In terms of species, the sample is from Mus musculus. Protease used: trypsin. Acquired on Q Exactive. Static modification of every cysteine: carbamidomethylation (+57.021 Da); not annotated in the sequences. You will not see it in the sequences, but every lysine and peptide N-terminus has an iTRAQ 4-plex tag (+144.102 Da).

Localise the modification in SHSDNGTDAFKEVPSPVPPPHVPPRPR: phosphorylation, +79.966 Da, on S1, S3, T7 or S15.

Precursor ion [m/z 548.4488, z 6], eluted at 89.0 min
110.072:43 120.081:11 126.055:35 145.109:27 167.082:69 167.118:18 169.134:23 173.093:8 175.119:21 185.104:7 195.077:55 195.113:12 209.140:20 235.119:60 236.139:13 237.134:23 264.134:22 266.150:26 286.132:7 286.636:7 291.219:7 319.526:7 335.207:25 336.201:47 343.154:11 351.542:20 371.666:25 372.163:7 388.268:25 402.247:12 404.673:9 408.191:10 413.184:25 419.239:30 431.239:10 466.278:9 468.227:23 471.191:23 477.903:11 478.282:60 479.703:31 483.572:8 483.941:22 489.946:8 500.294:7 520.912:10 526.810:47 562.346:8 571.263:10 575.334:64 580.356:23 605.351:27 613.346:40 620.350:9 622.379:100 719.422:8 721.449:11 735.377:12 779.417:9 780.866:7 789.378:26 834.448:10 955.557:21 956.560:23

When tested against b8++ at 479.703, b11+++ at 483.572 and b12++ at 789.378, the placement at S15 holds and the placement at T7 does not. b6++ at 371.666, b8++ at 479.703 and b12++ at 789.378 can be matched with the modification on S15, but not with it on S3. b6++ at 371.666, b8++ at 479.703 and b12++ at 789.378 can be matched with the modification on S15, but not with it on S1. The site is S15, that is, SHSDNGTDAFKEVPS(ph)PVPPPHVPPRPR.

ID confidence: 90%
Other candidates: SHSDNGT(ph)DAFKEVPSPVPPPHVPPRPR (5%)
Assigned peaks, assuming the first:
622.379: y5
575.334: y10++
235.119: PH internal
478.282: y8++
526.810: y9++
110.072: immonium H
479.703: b8++
605.351: y5-NH3
145.109: cleaved tag
789.378: b12++
371.666: b6++
413.184: b7-H2O++
237.134: HV internal
956.560: y8 iso1
471.191: b8-NH3++
955.557: y8
175.119: y1
351.542: y9+++
209.140: HV-CO internal
167.118: PP-CO internal
402.247: KE internal
195.113: PP internal
721.449: y6
120.081: immonium F
343.154: b5++
431.239: PPHV internal
571.263: b4
620.350: AFKE internal
483.572: b11+++
780.866: b12-NH3++
286.132: b4++
185.104: b2++